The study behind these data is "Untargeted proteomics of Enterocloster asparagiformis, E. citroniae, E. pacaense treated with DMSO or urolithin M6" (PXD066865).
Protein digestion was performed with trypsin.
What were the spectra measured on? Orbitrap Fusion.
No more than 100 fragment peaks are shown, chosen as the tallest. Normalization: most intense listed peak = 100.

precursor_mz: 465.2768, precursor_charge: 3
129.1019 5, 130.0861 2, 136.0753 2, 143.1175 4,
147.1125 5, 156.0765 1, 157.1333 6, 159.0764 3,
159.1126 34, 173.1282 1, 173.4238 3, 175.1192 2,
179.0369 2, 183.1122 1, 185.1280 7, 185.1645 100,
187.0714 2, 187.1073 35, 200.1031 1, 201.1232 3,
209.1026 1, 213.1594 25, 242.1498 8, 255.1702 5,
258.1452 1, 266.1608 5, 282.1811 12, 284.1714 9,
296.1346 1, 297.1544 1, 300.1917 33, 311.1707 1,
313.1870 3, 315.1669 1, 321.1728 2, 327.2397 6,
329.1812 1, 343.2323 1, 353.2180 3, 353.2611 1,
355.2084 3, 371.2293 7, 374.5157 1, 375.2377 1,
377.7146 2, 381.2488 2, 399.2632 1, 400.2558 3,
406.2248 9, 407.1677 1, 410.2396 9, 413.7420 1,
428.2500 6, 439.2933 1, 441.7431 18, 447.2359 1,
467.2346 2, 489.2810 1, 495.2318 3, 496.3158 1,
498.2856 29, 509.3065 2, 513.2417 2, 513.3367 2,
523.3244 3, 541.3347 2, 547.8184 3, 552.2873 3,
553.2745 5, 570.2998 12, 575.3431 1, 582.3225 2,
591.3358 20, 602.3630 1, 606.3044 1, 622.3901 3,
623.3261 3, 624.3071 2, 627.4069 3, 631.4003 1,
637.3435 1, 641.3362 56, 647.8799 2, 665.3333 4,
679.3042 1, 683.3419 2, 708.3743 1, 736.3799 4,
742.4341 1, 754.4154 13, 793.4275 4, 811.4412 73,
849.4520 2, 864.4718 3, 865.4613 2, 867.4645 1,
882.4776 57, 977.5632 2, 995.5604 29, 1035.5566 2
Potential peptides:
1) VISVLAGIAQSAHK 50%
2) VLSVLAGIAQSAHK 50%
Fragment assignments for the leading candidate: a2 = 185.1645 | y8 = 811.4412 | y9 = 882.4776 | y6 = 641.3362 | internal SV = 187.1073 | internal SV-CO = 159.1126 | b3 = 300.1917 | y10++ = 498.2856 | y10 = 995.5604 | b2 = 213.1594 | y12++ = 591.3358 | y9++ = 441.7431 | y7 = 754.4154 | y5 = 570.2998 | b3-H2O = 282.1811 | y8++ = 406.2248 | y2 = 284.1714 | internal LAG = 242.1498 | internal LA = 185.1280 | internal SVLA = 371.2293 | internal LA-CO = 157.1333 | y1 = 147.1125 | y2-H2O = 266.1608 | y1-H2O = 129.1019 | y5-NH3 = 553.2745 | y8-H2O = 793.4275 | y11++ = 547.8184 | y6-H2O = 623.3261 | y5-H2O = 552.2873 | y9-H2O = 864.4718 | y3 = 355.2084 | internal IAQ = 313.1870 | internal IS = 201.1232 | b7-H2O = 622.3901 | internal SA = 159.0764 | b4-H2O = 381.2488 | y6++ = 321.1728 | y13++ = 647.8799 | y1-NH3 = 130.0861 | y6-NH3 = 624.3071 | y7++ = 377.7146 | internal IS-CO = 173.1282 | b4 = 399.2632 | y10-H2O++ = 489.2810 | internal IS-H2O = 183.1122 | internal SAH = 296.1346 | internal AH = 209.1026 | internal AQ = 200.1031